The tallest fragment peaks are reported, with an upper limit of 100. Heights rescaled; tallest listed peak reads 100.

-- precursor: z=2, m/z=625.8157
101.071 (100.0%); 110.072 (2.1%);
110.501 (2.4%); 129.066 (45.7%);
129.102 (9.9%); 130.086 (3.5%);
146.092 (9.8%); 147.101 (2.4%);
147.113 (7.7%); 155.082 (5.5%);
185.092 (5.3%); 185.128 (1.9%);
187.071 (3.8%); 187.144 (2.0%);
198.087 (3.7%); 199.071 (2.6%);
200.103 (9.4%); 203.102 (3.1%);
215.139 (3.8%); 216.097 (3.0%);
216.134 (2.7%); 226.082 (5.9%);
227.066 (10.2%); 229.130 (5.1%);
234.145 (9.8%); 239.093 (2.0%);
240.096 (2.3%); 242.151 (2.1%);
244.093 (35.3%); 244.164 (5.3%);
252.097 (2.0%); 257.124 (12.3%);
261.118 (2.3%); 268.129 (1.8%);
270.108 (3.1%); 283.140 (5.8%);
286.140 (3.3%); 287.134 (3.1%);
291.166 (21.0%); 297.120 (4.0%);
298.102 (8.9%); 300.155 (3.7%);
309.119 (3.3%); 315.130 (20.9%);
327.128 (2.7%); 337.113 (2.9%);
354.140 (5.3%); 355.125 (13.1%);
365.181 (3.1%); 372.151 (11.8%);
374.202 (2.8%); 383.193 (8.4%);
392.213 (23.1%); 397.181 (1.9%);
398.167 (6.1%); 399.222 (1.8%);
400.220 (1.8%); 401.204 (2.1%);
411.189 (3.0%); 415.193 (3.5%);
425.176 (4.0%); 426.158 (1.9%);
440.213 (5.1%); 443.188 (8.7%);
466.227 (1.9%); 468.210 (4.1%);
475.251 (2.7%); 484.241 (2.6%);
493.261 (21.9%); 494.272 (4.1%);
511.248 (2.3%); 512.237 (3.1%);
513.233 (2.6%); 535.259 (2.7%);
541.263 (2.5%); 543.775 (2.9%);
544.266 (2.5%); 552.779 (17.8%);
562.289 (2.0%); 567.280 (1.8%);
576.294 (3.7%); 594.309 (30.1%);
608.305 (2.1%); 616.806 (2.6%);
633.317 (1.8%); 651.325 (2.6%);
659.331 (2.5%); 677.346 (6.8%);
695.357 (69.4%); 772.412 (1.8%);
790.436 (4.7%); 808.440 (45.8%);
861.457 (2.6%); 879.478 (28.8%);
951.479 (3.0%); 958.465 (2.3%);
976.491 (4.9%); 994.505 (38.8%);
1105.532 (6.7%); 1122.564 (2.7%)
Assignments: 147.113: y1 +K | 234.145: y2 +S | 291.166: y3 +G | 392.213: y4 +T | 493.261: y5 +T | 594.309: y6 +T | 695.357: y7 +T | 808.440: y8 +L | 879.478: y9 +A | 994.505: y10 +N[Deamidated] | 1122.564: y11 +Q | 129.066: b2 +GA | 257.124: b3 +Q | 372.151: b4 +N[Deamidated] | 443.188: b5 +A | 129.102: y1-H2O | 130.086: y1-NH3 | 216.134: y2-H2O | 374.202: y4-H2O | 475.251: y5-H2O | 576.294: y6-H2O | 677.346: y7-H2O | 790.436: y8-H2O | 976.491: y10-H2O | 1105.532: y11-NH3 | 552.779: y11-H2O^2+ | 240.096: b3-NH3 | 354.140: b4-H2O | 355.125: b4-NH3 | 425.176: b5-H2O | 426.158: b5-NH3 | 101.071: a2 | 229.130: a3 | 415.193: a5 | 616.806: precursor-H2O^2+ | 185.092: internal TT-H2O | 185.128: internal AL | 187.071: internal N[Deamidated]A | 187.144: internal LT-CO | 200.103: internal AQ | 203.102: internal TT | 215.139: internal LT | 216.097: internal QN[Deamidated]-CO | 244.093: internal QN[Deamidated] | 300.155: internal N[Deamidated]AL | 315.130: internal AQN[Deamidated] | 401.204: internal N[Deamidated]ALT
Peptide: GAQN[Deamidated]ALTTTTGSK
Probability correct: 99%
Lower-ranked matches: none found
Theoretical neutral mass: 1249.6150 Da | Matched intensity: 79% | Bond coverage: 11 of 12 | Stretches of unproven order: G1-A2

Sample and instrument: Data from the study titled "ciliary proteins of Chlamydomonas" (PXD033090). The origin of the sample is Chlamydomonas reinhardtii. Sample details: strain: 21gr (CC-1690, mt+); genotype: wild type; material: cilia. Digestion protease: trypsin. The peptide ions were fragmented by HCD; the mass spectrometer was Q Exactive HF.